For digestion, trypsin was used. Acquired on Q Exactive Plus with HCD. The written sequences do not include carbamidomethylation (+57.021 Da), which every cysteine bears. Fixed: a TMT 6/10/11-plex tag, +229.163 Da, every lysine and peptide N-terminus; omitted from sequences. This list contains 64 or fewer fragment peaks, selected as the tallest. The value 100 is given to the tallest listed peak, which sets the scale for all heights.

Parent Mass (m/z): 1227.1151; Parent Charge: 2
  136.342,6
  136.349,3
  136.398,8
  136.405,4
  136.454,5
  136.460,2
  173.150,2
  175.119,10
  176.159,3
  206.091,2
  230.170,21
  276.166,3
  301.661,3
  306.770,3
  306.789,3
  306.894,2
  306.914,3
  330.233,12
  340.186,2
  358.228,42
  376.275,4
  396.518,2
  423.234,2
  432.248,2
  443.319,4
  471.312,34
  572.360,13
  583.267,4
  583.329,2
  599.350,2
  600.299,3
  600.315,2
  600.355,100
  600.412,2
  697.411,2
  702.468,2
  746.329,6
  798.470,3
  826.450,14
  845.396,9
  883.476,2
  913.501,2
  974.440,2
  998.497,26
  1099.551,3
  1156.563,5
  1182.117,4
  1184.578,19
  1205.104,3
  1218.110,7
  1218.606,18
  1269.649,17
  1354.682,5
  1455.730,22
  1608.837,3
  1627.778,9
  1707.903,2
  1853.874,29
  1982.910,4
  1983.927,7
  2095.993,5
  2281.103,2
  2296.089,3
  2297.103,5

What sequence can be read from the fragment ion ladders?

The precursor at m/z 1227.1151 with charge 2+ has a neutral mass of 2452.216 Da.

From the C-terminus, the y series, with water plus one proton (19.018) as its origin:
y1 175.119: +156.101 = R
y2 276.166: +101.047 = T
y3 423.234: +147.068 = F
y4 583.267: +160.033 = C(+57.02)
y5 746.329: +163.062 = Y
y6 845.396: +99.067 = V
y7 974.440: +129.044 = E
y9 1184.578: +210.138 = tentatively L/I + P, order unknown
y11 1354.682: +170.104 = tentatively A + V, or G + L/I, order unknown
y12 1455.730: +101.048 = T
y14 1627.778: +172.048 = tentatively D + G, order unknown
y16 1853.874: +226.096 = tentatively E + P, order unknown
y17 1982.910: +129.036 = E
y18 2095.993: +113.083 = L/I
Step from the final y ion to the whole peptide (MH+): 357.23 = Q with the terminal +229.16

In the b series, reading runs from the N-terminus and begins at a proton (1.007):
b1 358.228: +357.221 = Q with the terminal +229.16
b2 471.312: +113.084 = L/I
b3 600.355: +129.043 = E
b4 697.411: +97.056 = P
b5 826.450: +129.039 = E
b6 883.476: +57.026 = G
b7 998.497: +115.021 = D
b8 1099.551: +101.054 = T
b9 1156.563: +57.012 = G
b10 1269.649: +113.086 = L/I
b? 1608.837: +339.188 = an open gap
b? 1707.903: +99.066 = V

These singly charged ions give only part of the sequence: QLEPEGDTGL[210.138 Da]EVYCFTR. L is written for L/I.

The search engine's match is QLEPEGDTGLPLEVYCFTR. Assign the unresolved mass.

210.138 Da is PL, whose residues add up to 210.137.
Whole peptide: calculated 2452.215 Da, measured 2452.216.

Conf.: 99%
Marked peaks: y1 175.119, intact tag 230.170, y2 276.166, a1 330.233, internal-LEP 340.186, b1 358.228, y3 423.234, a2 443.319, b2 471.312, a3 572.360, y4 583.267, b3-17 583.329, b3 600.355, b4 697.411, y5 746.329, b5 826.450, y6 845.396, b6 883.476, y7 974.440, b7 998.497, b8 1099.551, b9 1156.563, y9 1184.578, parent-18^2 1218.110, parent-17^2 1218.606, b10 1269.649, y11 1354.682, y12 1455.730, b13 1608.837, y14 1627.778, b14 1707.903, y16 1853.874, y17 1982.910, y17 iso1 1983.927, y18 2095.993